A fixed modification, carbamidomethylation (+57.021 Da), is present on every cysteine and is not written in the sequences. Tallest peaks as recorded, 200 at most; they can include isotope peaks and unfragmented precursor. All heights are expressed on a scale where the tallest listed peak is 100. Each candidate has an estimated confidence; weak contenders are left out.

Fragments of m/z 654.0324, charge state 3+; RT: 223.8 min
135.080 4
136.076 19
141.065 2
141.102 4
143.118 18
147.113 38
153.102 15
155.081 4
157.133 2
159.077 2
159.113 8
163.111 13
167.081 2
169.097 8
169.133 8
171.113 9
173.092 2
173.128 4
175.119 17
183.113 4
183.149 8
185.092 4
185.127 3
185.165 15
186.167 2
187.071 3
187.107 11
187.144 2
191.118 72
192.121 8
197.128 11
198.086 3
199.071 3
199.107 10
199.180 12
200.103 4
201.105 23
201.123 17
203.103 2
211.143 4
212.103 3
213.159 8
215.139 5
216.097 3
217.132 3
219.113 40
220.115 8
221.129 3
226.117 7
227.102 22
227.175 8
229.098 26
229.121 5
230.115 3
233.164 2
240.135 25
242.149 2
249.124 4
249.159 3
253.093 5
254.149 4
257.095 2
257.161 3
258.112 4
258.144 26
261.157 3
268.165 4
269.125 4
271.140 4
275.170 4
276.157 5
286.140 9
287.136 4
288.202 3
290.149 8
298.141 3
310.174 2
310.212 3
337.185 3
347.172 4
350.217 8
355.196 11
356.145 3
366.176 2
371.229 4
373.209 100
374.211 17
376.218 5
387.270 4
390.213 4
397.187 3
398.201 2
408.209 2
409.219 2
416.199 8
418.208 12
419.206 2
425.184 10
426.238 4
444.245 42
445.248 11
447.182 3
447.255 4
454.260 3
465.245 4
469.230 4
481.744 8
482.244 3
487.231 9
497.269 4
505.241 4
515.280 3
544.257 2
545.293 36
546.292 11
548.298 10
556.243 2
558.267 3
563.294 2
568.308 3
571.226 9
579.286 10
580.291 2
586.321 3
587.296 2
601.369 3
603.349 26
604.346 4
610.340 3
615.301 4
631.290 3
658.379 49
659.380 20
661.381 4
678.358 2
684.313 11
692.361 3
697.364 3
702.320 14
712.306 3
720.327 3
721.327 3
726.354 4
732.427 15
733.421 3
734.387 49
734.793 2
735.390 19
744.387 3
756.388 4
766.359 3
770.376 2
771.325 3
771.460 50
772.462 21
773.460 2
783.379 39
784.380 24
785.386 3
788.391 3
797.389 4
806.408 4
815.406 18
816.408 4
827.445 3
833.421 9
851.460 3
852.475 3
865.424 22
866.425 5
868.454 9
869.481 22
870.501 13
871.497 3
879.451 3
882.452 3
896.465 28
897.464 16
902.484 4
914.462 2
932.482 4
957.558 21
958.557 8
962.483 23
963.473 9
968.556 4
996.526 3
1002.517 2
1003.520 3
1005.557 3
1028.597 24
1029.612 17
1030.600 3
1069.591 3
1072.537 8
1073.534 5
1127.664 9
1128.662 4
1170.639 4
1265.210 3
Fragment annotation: internal AS-H2O = 141.065; internal AP-CO = 141.102; internal VA-CO = 143.118; y1+ = 147.113; internal TA-H2O = 155.081; internal AS = 159.077; internal AP = 169.097; internal VA = 171.113; internal TA = 173.092; internal SL-CO = 173.128; internal SL-H2O = 183.113; internal LV-CO = 185.165; internal LV-CO M+1 = 186.167; y3++ = 187.107; internal LT-CO = 187.144; a2+ = 191.118; a2+ M+1 = 192.121; internal LT-H2O = 197.128; internal GAS-H2O = 198.086; internal PE-CO = 199.107; internal LL-CO = 199.180; internal AGA = 200.103; internal SL = 201.123; internal ASA-H2O = 212.103; internal LV = 213.159; internal LT = 215.139; internal GAS = 216.097; b2+ = 219.113; b2+ M+1 = 220.115; internal PE = 227.102; internal LL = 227.175; internal ASA = 230.115; y2-H2O+ = 258.144; y2+ = 276.157; internal AGAS = 287.136; b3+ = 290.149; internal APE = 298.141; b4+ = 347.172; y3-H2O+ = 355.196; internal SLVA = 371.229; y3+ = 373.209; y3+ M+1 = 374.211; a5+ = 390.213; b5+ = 418.208; y4-H2O+ = 426.238; y4+ = 444.245; y4+ M+1 = 445.248; b6-H2O+ = 487.231; b6+ = 505.241; y5+ = 545.293; y5+ M+1 = 546.292; b7-H2O+ = 558.267; y6+ = 658.379; y6+ M+1 = 659.380; b9-H2O+ = 702.320; b9+ = 720.327; b9+ M+1 = 721.327; y7+ = 771.460; y7+ M+1 = 772.462; y7+ M+2 = 773.460; b10-H2O+ = 815.406; b10-H2O+ M+1 = 816.408; b10+ = 833.421; b11+ = 932.482; y9+ = 957.558; y9+ M+1 = 958.557; b12+ = 1003.520; y10+ = 1028.597; b13-H2O+ = 1072.537; b13-H2O+ M+1 = 1073.534; y11+ = 1127.664; y11+ M+1 = 1128.662
Peptide call: AFAGASAGSLVASVLLTAPEK (0.99)
Precursor error: +3.9 ppm
Explained intensity: 53%
From protein: Patatin-like phospholipase domain-containing protein 4 (PNPLA4, P41247)
Protein positions: 38-58
Measured neutral mass: 1959.075 Da
Residues the ladder does not order: A1-F2, A7-S9, S13-V14

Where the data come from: The sample material stems from Homo sapiens. Recorded for this sample: material: cell line; strain: OVCAR3. Protease: trypsin. Note that fragmentation was by HCD.